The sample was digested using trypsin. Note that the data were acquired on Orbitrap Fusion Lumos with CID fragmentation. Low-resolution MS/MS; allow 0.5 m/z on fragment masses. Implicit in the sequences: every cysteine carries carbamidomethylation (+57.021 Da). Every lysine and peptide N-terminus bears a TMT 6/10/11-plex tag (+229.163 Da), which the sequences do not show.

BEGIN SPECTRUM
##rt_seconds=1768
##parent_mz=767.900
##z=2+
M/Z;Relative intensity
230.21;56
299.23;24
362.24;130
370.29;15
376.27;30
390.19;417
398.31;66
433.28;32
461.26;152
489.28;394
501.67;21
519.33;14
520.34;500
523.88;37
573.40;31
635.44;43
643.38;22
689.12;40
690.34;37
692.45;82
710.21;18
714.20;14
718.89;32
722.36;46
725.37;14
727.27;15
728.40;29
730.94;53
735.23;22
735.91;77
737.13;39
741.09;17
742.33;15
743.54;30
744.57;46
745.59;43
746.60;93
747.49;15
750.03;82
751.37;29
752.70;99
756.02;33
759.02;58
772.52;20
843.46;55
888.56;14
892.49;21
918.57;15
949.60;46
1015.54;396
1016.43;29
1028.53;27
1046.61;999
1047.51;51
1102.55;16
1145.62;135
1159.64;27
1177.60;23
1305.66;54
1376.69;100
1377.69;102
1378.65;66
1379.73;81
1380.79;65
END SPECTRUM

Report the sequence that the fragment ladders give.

The 2+ precursor ion, m/z 767.900, has neutral mass 1533.785 Da.

y ladder from the C-terminus, baseline water + proton = 19.018:
y1 376.27: +357.25 = K(+229.16)
y2 433.28: +57.01 = G
y3 520.34: +87.06 = S
y4 635.44: +115.10 = D
y5 692.45: +57.01 = G
y7 892.49: +200.04 = a gap consistent with A + E, or L/I + S, or T + V
y8 949.60: +57.11 = G
y9 1046.61: +97.01 = P
y10 1145.62: +99.01 = V
Step from the final y ion to the whole peptide (MH+): 389.17 = C(+57.02) with the terminal +229.16

b series from the N-terminal end, starting value H+ (1.007):
b1 390.19: +389.18 = C(+57.02) with the terminal +229.16
b2 489.28: +99.09 = V
b4 643.38: +154.10 = a gap consistent with G + P
b5 772.52: +129.14 = E
b6 843.46: +70.94 = A
b8 1015.54: +172.08 = a gap consistent with A + T, or D + G
b9 1102.55: +87.01 = S
b10 1159.64: +57.09 = G
Beyond the last b ion, up to the whole peptide (MH+, less water): 357.14 = K(+229.16)

The matching sequence is CVPGEAGDSGK, which has a calculated mass of 1533.786 Da.

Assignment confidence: 99%
Fragment assignments: a1 at 362.24 | y1 at 376.27 | b1 at 390.19 | y2 at 433.28 | a2 at 461.26 | b2 at 489.28 | y3 at 520.34 | y9²⁺ at 523.88 | y10²⁺ at 573.40 | y4 at 635.44 | b4 at 643.38 | y5 at 692.45 | prec-H2O²⁺ at 759.02 | b5 at 772.52 | b6 at 843.46 | y7 at 892.49 | y8 at 949.60 | b8 at 1015.54 | b8 iso1 at 1016.43 | y9-H2O at 1028.53 | y9 at 1046.61 | y9 iso1 at 1047.51 | b9 at 1102.55 | y10 at 1145.62 | b10 at 1159.64